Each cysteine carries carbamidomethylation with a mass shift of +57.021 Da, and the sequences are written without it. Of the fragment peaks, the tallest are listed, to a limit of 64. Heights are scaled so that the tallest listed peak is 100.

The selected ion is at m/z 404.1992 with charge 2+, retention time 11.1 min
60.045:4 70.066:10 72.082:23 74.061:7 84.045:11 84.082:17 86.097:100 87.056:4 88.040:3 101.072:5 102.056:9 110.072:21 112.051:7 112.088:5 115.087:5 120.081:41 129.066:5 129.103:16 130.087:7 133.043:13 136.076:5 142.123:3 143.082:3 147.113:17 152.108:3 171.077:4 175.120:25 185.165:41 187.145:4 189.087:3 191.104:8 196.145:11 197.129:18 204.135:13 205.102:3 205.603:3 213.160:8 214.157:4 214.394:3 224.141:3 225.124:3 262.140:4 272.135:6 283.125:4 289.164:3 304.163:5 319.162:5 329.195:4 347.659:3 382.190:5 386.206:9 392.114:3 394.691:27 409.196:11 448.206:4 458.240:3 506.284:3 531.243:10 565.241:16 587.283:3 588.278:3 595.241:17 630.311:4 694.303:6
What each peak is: 72.082 = imm(V), 84.045 = imm(E-H2O), 84.082 = imm(K-NH3), 86.097 = imm(L/I), 88.040 = imm(D), 102.056 = imm(E), 129.103 = y1-H2O, 130.087 = y1-NH3, 147.113 = y1, 185.165 = a2, 204.135 = y2, 213.160 = b2, 319.162 = y3, 347.659 = y6++, 392.114 = internal M(ox)ED, 448.206 = y4, 531.243 = y5-CH4SO, 595.241 = y5, 630.311 = y6-CH4SO, 694.303 = y6
Suggested sequence: LVM(ox)EDGK
Certainty: confident, 99%
Formula: C33H58N8O13S; Precursor error: -0.7 ppm; Explained intensity: 48%; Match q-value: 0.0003; From protein: Glutamine--tRNA ligase (QARS1, P47897); Residues: 406-412; Observed mass: 806.384 Da; Residues whose order the peaks leave open: none

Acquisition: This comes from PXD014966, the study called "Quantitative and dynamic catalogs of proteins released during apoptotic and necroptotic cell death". Taxon: Homo sapiens. Urea denaturation and sonication, DTT reduction, iodoacetamide alkylation, LysC/trypsin overnight digestion, C18 StageTip cleanup; label-free LC-MS/MS on Orbitrap instruments. The digest was prepared with trypsin. Fragmentation was carried out by HCD.